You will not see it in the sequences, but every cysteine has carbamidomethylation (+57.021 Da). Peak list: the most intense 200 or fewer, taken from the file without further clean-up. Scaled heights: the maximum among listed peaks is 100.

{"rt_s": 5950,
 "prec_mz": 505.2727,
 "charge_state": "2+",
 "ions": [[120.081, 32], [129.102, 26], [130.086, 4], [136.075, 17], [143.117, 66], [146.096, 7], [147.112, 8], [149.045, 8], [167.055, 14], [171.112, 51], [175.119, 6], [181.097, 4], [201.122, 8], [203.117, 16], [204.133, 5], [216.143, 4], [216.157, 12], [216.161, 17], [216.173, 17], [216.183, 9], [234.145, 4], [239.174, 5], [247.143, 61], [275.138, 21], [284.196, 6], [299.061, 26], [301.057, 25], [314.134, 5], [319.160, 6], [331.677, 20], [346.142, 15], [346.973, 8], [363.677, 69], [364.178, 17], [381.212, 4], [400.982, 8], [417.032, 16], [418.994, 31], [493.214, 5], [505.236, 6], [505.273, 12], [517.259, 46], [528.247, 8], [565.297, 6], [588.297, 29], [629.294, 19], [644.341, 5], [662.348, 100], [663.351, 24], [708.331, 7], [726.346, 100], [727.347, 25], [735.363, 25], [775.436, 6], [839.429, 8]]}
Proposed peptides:
  GLLPTM(+15.99)FSK 0.99
Elemental formula: C46H76N10O13S
Theoretical neutral mass: 1008.5314 Da
Precursor error: -0.6 ppm
Backbone bonds with an ion: 7 of 8
Source protein: Cobyrinic Acid a,c-diamide synthase (NAMH_0315, B9L7Y0)
Observed mass: 1008.531 Da
Order not shown by the fragments: G1-L2
Peaks accounted for: 120.081 -> imm F | 129.102 -> y1-H2O | 130.086 -> y1-NH3 | 143.117 -> a2 | 147.112 -> y1 | 171.112 -> b2 | 234.145 -> y2 | 284.196 -> b3 | 331.677 -> y6-CH4SO²⁺ | 346.142 -> int. PTM(+15.99) | 363.677 -> y6²⁺ | 364.178 -> y6²⁺ iso1 | 381.212 -> y3 | 493.214 -> int. PTM(+15.99)F | 505.273 -> parent²⁺ | 528.247 -> y4 | 565.297 -> y5-CH4SO | 629.294 -> y5 | 662.348 -> y6-CH4SO | 663.351 -> y6-CH4SO iso1 | 708.331 -> y6-H2O | 726.346 -> y6 | 727.347 -> y6 iso1 | 775.436 -> y7-CH4SO | 839.429 -> y7

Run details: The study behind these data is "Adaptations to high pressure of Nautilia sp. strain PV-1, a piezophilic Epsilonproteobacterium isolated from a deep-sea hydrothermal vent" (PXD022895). Organism of origin: Nautilia sp. PV-1. Sample conditions: strain: PV-1; material: cells; genome: NZ_CP026530. The proteins underwent trypsin digestion. MS used: Q Exactive HF.